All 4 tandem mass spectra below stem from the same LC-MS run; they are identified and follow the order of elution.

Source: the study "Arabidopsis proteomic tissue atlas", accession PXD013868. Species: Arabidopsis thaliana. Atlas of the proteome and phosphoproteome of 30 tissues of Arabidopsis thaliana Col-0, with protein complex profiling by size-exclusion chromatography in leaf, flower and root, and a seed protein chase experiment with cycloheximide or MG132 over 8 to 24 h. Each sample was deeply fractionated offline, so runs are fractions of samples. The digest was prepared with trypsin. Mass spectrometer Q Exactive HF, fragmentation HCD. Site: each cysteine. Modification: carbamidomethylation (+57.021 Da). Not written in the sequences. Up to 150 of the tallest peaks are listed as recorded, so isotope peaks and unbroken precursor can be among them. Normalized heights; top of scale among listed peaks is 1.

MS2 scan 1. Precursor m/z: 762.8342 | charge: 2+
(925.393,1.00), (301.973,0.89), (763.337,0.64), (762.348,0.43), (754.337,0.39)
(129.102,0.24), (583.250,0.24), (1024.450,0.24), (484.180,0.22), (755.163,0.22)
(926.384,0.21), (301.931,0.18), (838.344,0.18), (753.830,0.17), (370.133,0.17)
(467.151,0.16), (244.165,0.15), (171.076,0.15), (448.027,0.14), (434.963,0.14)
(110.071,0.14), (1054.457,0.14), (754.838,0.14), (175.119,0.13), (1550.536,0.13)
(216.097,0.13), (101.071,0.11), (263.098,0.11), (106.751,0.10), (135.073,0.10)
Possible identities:
1) QSNGNVSFEEEER - good, 90%
Modified residues: none; Backbone bonds with an ion: 5 of 12; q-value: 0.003; Neutral mass: 1523.654 Da
Peak annotations: 925.393 [y7] | 583.250 [b6-NH3] | 1024.450 [y8] | 484.180 [b5-NH3] | 838.344 [y6] | 753.830 [parent-H2O++] | 370.133 [b4-NH3] | 175.119 [y1] | 216.097 [b2] | 101.071 [a1]

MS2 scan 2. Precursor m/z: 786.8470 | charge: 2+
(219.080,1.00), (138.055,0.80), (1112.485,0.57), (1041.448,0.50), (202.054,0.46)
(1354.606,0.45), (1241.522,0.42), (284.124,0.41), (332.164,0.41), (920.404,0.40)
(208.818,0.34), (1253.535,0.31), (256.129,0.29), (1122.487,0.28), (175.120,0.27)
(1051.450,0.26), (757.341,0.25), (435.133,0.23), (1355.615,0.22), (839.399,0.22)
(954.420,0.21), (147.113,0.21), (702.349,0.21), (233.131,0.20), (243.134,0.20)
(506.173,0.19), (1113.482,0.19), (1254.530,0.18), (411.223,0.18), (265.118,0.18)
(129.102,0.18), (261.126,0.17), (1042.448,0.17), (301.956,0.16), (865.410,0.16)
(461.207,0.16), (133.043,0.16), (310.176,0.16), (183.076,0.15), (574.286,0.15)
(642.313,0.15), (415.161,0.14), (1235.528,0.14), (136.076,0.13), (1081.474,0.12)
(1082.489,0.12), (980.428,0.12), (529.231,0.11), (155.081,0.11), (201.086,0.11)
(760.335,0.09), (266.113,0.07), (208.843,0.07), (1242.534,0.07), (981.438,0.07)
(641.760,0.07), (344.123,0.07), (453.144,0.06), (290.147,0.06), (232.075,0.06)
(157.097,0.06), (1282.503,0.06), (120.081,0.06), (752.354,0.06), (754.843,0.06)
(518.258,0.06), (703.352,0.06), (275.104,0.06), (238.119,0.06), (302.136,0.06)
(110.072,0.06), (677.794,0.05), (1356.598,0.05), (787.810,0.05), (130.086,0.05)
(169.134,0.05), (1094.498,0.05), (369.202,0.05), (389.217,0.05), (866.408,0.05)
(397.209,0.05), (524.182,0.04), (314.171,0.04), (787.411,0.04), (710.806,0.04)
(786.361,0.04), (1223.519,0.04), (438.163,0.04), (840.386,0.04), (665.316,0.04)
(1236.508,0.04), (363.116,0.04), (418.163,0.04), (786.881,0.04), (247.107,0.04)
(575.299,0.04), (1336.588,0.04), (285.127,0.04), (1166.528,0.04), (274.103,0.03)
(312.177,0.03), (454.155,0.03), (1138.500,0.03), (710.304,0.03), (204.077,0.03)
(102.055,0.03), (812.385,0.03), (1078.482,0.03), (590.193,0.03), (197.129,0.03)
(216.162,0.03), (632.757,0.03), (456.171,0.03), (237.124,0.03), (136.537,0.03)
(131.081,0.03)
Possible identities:
1) AM(ox)LEASDSSFEVDR - firm, 99%
Modified residues: oxidation on M2; Backbone bonds with an ion: 12 of 13; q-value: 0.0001; Neutral mass: 1571.679 Da
Peak annotations: 219.080 [b2] | 1112.485 [y10] | 1041.448 [y9] | 1354.606 [y12] | 1241.522 [y11] | 332.164 [b3] | 175.120 [y1] | 1355.615 [y12 isotope] | 839.399 [y7] | 954.420 [y8] | 1113.482 [y10 isotope] | 1042.448 [y9 isotope] | 461.207 [b4] | 155.081 [b2-CH4SO] | 1242.534 [y11 isotope] | 290.147 [y2] | 120.081 [immonium F] | 752.354 [y6] | 754.843 [parent-CH4SO++] | 518.258 [y4] | 389.217 [y3] | 397.209 [b4-CH4SO] | 314.171 [LEA internal] | 1223.519 [y11-H2O] | 665.316 [y5] | 1336.588 [y12-H2O] | 274.103 [ASD internal] | 102.055 [immonium E]
Probable co-eluting peptide: EYCAMYDICGHR (2+, m/z 787.81): 312.177 [y2] | 369.202 [y3] | 453.144 [b3] | 524.182 [b4] | 529.231 [y4] | 642.313 [y5] | 757.341 [y6] | 920.404 [y7] | 1051.450 [y8] | 1122.487 [y9]

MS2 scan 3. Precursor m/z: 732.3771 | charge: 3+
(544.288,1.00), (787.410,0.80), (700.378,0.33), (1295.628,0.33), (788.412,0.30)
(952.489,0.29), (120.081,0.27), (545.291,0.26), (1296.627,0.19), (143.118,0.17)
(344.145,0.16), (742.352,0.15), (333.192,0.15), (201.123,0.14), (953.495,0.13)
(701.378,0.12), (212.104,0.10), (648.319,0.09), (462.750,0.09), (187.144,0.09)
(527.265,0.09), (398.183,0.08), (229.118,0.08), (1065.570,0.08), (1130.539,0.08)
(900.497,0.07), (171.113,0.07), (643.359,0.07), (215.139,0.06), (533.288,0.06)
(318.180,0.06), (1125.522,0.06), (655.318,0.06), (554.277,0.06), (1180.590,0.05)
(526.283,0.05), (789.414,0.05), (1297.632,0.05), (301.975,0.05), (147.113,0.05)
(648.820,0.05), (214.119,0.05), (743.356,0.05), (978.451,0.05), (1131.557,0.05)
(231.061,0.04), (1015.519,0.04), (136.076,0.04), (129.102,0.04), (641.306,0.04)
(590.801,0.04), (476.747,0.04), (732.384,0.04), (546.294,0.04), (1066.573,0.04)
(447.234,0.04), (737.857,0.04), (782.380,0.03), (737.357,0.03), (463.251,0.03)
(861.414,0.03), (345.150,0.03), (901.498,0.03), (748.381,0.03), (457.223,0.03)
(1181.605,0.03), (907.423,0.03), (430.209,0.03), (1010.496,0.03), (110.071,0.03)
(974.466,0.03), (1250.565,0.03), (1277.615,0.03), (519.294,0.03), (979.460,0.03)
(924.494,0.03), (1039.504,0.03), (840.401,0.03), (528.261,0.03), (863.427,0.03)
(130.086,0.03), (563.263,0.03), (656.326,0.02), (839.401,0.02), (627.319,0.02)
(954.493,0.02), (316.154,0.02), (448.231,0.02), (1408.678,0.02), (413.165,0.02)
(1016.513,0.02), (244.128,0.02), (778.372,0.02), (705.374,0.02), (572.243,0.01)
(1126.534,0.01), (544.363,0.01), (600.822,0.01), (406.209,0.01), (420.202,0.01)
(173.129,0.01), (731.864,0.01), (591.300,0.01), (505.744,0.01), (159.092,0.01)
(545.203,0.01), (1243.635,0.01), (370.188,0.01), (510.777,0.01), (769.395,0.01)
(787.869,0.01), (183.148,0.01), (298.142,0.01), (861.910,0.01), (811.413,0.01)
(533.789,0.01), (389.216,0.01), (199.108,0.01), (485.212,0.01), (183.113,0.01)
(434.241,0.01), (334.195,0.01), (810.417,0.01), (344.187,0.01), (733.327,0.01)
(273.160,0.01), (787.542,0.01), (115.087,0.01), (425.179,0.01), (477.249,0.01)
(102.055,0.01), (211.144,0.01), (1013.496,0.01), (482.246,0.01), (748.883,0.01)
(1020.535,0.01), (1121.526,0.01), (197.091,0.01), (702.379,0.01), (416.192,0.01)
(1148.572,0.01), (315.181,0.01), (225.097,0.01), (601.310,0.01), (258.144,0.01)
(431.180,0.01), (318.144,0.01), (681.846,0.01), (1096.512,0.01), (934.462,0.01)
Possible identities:
1) GLFAEHSPLLDDISGVPNWK - firm, 99%
Modified residues: none; Backbone bonds with an ion: 17 of 19; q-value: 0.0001; Neutral mass: 2194.109 Da
Peak annotations: 544.288 [y4] | 787.410 [y7] | 700.378 [y6] | 1295.628 [b12] | 788.412 [y7 isotope] | 952.489 [b9] | 120.081 [immonium F] | 545.291 [y4 isotope] | 1296.627 [b12 isotope] | 143.118 [a2] | 344.145 [LDD internal] | 742.352 [b7] | 333.192 [y2] | 201.123 [IS internal] | 953.495 [b9 isotope] | 701.378 [y6 isotope] | 212.104 [PN internal] | 648.319 [b12++] | 527.265 [y4-NH3] | 398.183 [PNW internal] | 229.118 [LD internal] | 1065.570 [b10] | 1130.539 [y10] | 900.497 [y8] | 171.113 [b2] | 643.359 [y5] | 533.288 [b10++] | 318.180 [b3] | 655.318 [b6] | 554.277 [PLLDD internal] | 1180.590 [b11] | 789.414 [y7 2nd isotope] | 1297.632 [b12 2nd isotope] | 147.113 [y1] | 648.820 [b12++ isotope] | 743.356 [b7 isotope] | 231.061 [DD internal] | 1015.519 [y9] | 129.102 [y1-H2O] | 590.801 [b11++] | 476.747 [b9++] | 546.294 [y4 2nd isotope] | 1066.573 [b10 isotope] | 447.234 [y3] | 345.150 [LDD internal isotope] | 901.498 [y8 isotope] | 748.381 [b14++] | 430.209 [y3-NH3] | 110.071 [immonium H] | 1277.615 [b12-H2O] | 924.494 [a9] | 130.086 [y1-NH3] | 656.326 [b6 isotope] | 839.401 [b8] | 954.493 [b9 2nd isotope] | 244.128 [SGV internal] | 420.202 [b8++] | 173.129 [IS-CO internal] | 591.300 [b11++ isotope] | 159.092 [immonium W] | 1243.635 [y11] | 769.395 [y7-H2O] | 183.148 [PL-CO internal] | 811.413 [a8] | 533.789 [b10++ isotope] | 389.216 [b4] | 485.212 [FAEH internal] | 183.113 [IS-H2O internal] | 334.195 [y2 isotope] | 425.179 [AEHS internal] | 477.249 [b9++ isotope] | 102.055 [immonium E] | 211.144 [PL internal] | 748.883 [b14++ isotope] | 702.379 [y6 2nd isotope] | 315.181 [y2-H2O] | 225.097 [HS internal] | 258.144 [ISG internal] | 431.180 [DDIS internal]

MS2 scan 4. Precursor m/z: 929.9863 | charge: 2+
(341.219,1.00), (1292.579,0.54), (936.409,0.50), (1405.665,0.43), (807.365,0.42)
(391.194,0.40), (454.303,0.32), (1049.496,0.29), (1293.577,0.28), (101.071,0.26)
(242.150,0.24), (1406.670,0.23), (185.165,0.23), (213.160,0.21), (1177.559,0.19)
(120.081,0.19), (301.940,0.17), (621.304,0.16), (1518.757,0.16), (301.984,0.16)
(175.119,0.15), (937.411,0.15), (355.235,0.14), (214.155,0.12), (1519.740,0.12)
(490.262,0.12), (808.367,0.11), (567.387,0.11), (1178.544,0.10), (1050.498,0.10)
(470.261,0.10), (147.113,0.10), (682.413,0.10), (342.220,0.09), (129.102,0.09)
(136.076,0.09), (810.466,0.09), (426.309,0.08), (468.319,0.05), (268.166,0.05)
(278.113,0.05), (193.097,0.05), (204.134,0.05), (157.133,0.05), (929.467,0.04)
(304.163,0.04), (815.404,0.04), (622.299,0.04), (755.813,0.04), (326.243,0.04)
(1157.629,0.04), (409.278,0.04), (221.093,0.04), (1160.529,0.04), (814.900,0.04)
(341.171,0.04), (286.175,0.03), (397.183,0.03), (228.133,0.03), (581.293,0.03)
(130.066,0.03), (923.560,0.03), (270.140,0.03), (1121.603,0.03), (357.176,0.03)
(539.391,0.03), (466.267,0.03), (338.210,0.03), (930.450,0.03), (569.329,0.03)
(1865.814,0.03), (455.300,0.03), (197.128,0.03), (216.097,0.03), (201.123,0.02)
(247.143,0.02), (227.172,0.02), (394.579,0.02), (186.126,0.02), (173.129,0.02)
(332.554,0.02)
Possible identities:
1) VLQILDQLEGEMVSER - firm, 99%
Modified residues: none; Backbone bonds with an ion: 13 of 15; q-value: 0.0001; Protein match: SH3 domain-containing protein 2 (SH3P2, Q8VWF1); Species: Arabidopsis thaliana; Neutral mass: 1857.958 Da
Peak annotations: 341.219 [b3] | 1292.579 [y11] | 936.409 [y8] | 1405.665 [y12] | 807.365 [y7] | 391.194 [y3] | 454.303 [b4] | 1049.496 [y9] | 1293.577 [y11 isotope] | 101.071 [immonium Q] | 242.150 [LQ internal] | 1406.670 [y12 isotope] | 185.165 [a2] | 213.160 [b2] | 1177.559 [y10] | 621.304 [y5] | 1518.757 [y13] | 175.119 [y1] | 937.411 [y8 isotope] | 355.235 [LQI internal] | 214.155 [LQ-CO internal] | 490.262 [y4] | 808.367 [y7 isotope] | 567.387 [b5] | 1050.498 [y9 isotope] | 470.261 [QILD internal] | 682.413 [b6] | 342.220 [b3 isotope] | 810.466 [b7] | 426.309 [a4] | 468.319 [LQIL internal] | 304.163 [y2] | 815.404 [y14-H2O++ isotope] | 1160.529 [y10-NH3] | 814.900 [y14-H2O++] | 923.560 [b8] | 357.176 [LDQ internal] | 539.391 [a5]